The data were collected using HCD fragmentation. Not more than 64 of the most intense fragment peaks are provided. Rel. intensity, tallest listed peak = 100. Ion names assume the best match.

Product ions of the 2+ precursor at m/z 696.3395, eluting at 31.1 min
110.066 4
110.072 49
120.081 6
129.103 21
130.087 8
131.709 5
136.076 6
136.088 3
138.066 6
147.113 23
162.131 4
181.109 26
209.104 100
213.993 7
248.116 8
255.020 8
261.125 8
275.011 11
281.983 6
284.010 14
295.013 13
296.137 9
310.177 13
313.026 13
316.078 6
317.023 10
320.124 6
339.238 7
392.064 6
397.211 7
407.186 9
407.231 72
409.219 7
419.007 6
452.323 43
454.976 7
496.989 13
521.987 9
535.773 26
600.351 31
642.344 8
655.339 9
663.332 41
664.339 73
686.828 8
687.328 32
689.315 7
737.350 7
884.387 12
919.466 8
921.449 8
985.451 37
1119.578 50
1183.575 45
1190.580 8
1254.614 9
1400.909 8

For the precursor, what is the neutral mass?
It comes to 1390.664 Da, via (m/z − 1.00728) × 2.

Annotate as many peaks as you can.
147.113,y1+
310.177,y2+
407.231,y3+
737.350,y6+
884.387,y7+
1183.575,y10+
1254.614,y11+
209.104,b2+
296.137,b3+
409.219,b4+
985.451,b9+
129.103,y1-H2O+
130.087,y1-NH3+
1119.578,y10-CH4SO+
921.449,b9-CH4SO+
181.109,a2+
664.339,precursor-CH4SO++
687.328,precursor-H2O++
261.125,internal PY
110.072,imm. H
136.076,imm. Y

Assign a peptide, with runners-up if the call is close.
HASLVM(ox)SQDPYK, very high, 99%

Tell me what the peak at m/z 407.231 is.
The ion y3+ accounts for m/z 407.231: the last 3 residues (PYK), charge 1+.